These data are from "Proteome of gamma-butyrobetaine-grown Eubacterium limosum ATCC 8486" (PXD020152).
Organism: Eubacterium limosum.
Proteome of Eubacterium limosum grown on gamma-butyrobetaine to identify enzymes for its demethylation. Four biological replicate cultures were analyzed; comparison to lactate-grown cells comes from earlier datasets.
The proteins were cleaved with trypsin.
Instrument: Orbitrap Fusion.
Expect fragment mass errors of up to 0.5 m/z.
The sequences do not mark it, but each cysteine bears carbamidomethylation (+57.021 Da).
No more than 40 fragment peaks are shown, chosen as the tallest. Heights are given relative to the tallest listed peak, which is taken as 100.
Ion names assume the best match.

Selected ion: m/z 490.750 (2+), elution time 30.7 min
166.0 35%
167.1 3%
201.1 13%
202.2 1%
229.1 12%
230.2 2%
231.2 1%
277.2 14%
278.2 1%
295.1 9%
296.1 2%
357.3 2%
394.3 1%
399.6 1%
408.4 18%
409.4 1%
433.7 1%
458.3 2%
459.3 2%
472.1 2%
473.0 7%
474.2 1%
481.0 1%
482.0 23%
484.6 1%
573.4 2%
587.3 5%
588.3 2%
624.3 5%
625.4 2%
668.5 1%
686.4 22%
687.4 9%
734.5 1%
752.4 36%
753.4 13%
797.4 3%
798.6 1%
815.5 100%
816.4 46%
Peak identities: 166.0 y1, 295.1 y2, 624.3 y5, 752.4 y6, 229.1 b2, 357.3 b3, 472.1 b4, 573.4 b5, 686.4 b6, 815.5 b7, 277.2 y2-H2O, 797.4 b7-H2O, 201.1 a2, 408.4 y3 or b7^2, 482.0 p-H2O^2, 625.4 y5 13C, 687.4 b6 13C, 753.4 y6 13C, 798.6 b7-H2O 13C, 816.4 b7 13C
Rank 1: DIKDTLEF (99%)
Modified residues: none; Cleavages seen: 6 of 7